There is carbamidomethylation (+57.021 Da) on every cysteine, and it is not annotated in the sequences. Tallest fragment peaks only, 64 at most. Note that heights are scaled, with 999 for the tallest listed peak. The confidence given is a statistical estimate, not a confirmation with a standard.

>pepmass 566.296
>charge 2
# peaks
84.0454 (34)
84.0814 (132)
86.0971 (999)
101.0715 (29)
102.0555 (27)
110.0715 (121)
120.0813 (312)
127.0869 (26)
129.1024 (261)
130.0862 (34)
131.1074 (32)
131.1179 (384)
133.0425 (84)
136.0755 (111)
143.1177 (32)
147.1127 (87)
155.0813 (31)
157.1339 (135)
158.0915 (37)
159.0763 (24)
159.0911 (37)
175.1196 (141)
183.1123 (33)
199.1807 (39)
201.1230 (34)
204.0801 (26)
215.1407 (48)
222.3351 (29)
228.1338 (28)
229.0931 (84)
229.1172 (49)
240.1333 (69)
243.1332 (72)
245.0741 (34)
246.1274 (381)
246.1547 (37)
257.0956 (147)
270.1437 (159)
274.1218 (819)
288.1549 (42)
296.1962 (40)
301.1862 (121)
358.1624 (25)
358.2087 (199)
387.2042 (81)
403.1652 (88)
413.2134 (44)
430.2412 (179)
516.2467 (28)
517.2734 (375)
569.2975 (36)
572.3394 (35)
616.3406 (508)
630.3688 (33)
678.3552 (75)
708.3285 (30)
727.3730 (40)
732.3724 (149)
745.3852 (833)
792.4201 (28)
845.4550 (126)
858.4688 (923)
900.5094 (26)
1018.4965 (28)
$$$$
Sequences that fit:
1) LCIEVSPASR [high]
PTMs: only the fixed ones; Formula: C47H82N14O16S; Calculated mass: 1130.5754 Da; Explained intensity: 63%; Bonds covered: 7 of 9; From protein: Translation initiation factor RLI1 (BJF96_g2267, A0A2J8FH01); Position in protein: 37-46; Precursor neutral mass: 1130.577 Da
Annotation:
- y(1), 175.1196
- y(4), 430.2412
- y(5), 517.2734
- y(6), 616.3406
- y(7), 745.3852
- y(8), 858.4688
- y(9), 1018.4965
- b(2), 274.1218
- b(3), 387.2042
- b(4), 516.2467
- y(1)-NH3, 158.0915
- y(4)-NH3, 413.2134
- y(7)-H2O, 727.3730
- a(2), 246.1274
- internal-AS, 159.0763
- internal-EV-CO, 201.1230
- internal-IE-CO, 215.1407
- internal-EV, 229.1172
- internal-IE, 243.1332
- internal-CIE, 403.1652
- immonium E-H2O, 84.0454
- immonium L/I, 86.0971
- immonium E, 102.0555
- immonium C(cam), 133.0425

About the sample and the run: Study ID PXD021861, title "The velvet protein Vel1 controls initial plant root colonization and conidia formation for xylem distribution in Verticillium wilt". Origin (species): Verticillium dahliae JR2. Recorded for this sample: strain: JR2; material: mycelium; medium: potato dextrose medium; time: 72 h growth; extract: GFP-Trap affinity pull-down. The digesting enzyme was trypsin. Source instrument: Q Exactive HF. These are deconvoluted peaks, so an ion of higher charge, the precursor included, can appear at its 1+ m/z.